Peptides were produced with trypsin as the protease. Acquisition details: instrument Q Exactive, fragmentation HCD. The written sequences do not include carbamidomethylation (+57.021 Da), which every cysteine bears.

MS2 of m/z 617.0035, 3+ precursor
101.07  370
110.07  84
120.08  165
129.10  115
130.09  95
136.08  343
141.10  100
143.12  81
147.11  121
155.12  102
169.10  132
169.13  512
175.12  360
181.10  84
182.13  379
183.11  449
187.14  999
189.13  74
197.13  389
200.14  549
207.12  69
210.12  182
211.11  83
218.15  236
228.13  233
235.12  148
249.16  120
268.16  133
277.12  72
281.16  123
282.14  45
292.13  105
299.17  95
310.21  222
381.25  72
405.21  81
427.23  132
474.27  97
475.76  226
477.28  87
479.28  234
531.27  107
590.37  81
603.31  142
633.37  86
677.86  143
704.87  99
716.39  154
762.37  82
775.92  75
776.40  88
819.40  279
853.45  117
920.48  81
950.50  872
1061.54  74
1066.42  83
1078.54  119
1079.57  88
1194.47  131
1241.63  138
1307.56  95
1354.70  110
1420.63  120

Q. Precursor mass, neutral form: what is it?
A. Result 1847.989 Da; calc: (m/z − 1.00728) × 3.

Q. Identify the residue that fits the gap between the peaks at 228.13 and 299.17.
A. The residue mass of alanine (A) is 71.04, which matches the gap of 71.04.

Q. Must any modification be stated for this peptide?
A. None.

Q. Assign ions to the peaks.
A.
m/z 175.12: y1
m/z 474.27: y4
m/z 603.31: y5
m/z 716.39: y6
m/z 853.45: y7
m/z 427.23: y7++
m/z 950.50: y8
m/z 475.76: y8++
m/z 1241.63: y10
m/z 1354.70: y11
m/z 677.86: y11++
m/z 775.92: y13++
m/z 228.13: b2
m/z 299.17: b3
m/z 1061.54: y9-NH3
m/z 531.27: y9-NH3++
m/z 210.12: b2-H2O
m/z 211.11: b2-NH3
m/z 281.16: b3-H2O
m/z 282.14: b3-NH3
m/z 477.28: b5-H2O
m/z 590.37: b6-H2O
m/z 101.07: a1
m/z 200.14: a2
m/z 141.10: int AP-CO
m/z 169.10: int AP
m/z 169.13: int PV-CO
m/z 197.13: int PV
m/z 207.12: int PH-CO
m/z 235.12: int PH
m/z 268.16: int VAP
m/z 292.13: int YQ
m/z 310.21: int PVL
m/z 381.25: int APVL
m/z 405.21: int LYQ
m/z 110.07: imm. H
m/z 136.08: imm. Y

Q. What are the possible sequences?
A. QVAPVLYQPHLEALDR [0.99]

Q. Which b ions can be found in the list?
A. b2 and b3.

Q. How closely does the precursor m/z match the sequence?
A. The mass error is -0.4 ppm, as the calculated m/z is 617.0037.

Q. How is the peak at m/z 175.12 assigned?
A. The m/z 175.12 peak is y1, meaning the last residue (R), charge 1+.